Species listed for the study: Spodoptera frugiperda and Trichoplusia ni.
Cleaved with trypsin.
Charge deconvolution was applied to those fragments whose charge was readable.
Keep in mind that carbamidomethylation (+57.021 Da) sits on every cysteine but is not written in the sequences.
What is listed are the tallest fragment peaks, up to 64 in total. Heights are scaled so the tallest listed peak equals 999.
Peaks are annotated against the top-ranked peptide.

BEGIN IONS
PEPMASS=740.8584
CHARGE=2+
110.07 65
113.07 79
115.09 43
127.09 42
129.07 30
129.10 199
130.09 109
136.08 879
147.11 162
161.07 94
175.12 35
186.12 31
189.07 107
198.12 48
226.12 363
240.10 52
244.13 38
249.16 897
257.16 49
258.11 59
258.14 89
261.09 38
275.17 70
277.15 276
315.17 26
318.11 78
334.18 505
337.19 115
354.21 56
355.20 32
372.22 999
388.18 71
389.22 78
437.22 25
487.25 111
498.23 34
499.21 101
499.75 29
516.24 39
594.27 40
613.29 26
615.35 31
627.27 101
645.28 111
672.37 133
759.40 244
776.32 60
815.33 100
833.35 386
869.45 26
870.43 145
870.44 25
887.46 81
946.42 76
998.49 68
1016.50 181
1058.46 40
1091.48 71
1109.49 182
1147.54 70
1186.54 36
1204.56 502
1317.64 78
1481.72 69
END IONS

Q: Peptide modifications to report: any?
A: Modifications to report: none.

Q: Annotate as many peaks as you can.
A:
m/z 147.11: y1
m/z 275.17: y2
m/z 372.22: y3
m/z 487.25: y4
m/z 615.35: y5
m/z 672.37: y6
m/z 759.40: y7
m/z 887.46: y8
m/z 1016.50: y9
m/z 1147.54: y10
m/z 1204.56: y11
m/z 1317.64: y12
m/z 277.15: b2
m/z 334.18: b3
m/z 594.27: b5
m/z 1109.49: b10
m/z 129.10: y1-H2O
m/z 130.09: y1-NH3
m/z 257.16: y2-H2O
m/z 258.14: y2-NH3
m/z 354.21: y3-H2O
m/z 355.20: y3-NH3
m/z 869.45: y8-H2O
m/z 870.43: y8-NH3
m/z 998.49: y9-H2O
m/z 499.75: y9-H2O++
m/z 1186.54: y11-H2O
m/z 1091.48: b10-H2O
m/z 249.16: a2
m/z 161.07: internal GM-CO
m/z 186.12: internal GK
m/z 189.07: internal GM
m/z 198.12: internal PQ-CO
m/z 226.12: internal PQ
m/z 240.10: internal EQ-H2O
m/z 244.13: internal KD
m/z 258.11: internal EQ
m/z 261.09: internal ME
m/z 318.11: internal GME
m/z 388.18: internal SGKD
m/z 136.08: Imm-Y

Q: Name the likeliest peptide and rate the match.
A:
  YLGMEQSGKDPQK: very high, 99%

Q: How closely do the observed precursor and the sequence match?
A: The computed m/z is 740.8587; the error is therefore -0.4 ppm.